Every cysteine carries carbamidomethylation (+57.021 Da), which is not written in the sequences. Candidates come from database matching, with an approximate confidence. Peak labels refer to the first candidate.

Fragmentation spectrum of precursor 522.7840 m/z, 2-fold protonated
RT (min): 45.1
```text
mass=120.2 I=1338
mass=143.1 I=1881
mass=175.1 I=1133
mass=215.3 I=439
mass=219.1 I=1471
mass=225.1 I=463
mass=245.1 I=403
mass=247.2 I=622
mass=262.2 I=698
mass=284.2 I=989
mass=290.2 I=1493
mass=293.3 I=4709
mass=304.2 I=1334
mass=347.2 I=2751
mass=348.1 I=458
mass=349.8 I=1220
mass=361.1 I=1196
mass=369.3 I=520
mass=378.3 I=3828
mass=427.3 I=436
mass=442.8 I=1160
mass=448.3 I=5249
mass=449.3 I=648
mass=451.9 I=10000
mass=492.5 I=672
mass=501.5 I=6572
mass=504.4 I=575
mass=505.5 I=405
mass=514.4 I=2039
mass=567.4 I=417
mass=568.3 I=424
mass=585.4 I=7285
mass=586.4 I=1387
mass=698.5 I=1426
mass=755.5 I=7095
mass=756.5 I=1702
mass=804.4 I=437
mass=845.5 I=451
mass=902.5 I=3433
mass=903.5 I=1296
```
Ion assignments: 175.1 y_1; 361.1 y_3; 448.3 y_4; 585.4 y_5; 293.3 y_5++; 698.5 y_6; 349.8 y_6++; 755.5 y_7; 378.3 y_7++; 902.5 y_8; 451.9 y_8++; 143.1 b_1; 290.2 b_2; 347.2 b_3; 245.1 y_2-NH3; 567.4 y_5-H2O; 568.3 y_5-NH3; 284.2 y_5-H2O++; 369.3 y_7-H2O++; 442.8 y_8-H2O++; 120.2 imm F; 449.3 y_4 M+1; 586.4 y_5 M+1; 756.5 y_7 M+1; 903.5 y_8 M+1
Best candidate: [Carbamyl]-VFGLHSVSR, probability 90%
Chemical formula: C46H73N15O13 | Theoretical neutral mass: 1043.5512 Da | Explained intensity: 79% | Bonds covered: 7 of 8 | Protein match: Dihydropyrimidinase-related protein 1 (Crmp1, P97427) | Organism: Mus musculus | Residues whose order the peaks leave open: V7-S8

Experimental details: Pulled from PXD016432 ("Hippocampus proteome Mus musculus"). Sample source (organism): Mus musculus. The digestion used trypsin. Fragment spectra were generated by HCD and measured on Orbitrap Fusion ETD. Low-resolution MS/MS; allow 0.5 m/z on fragment masses.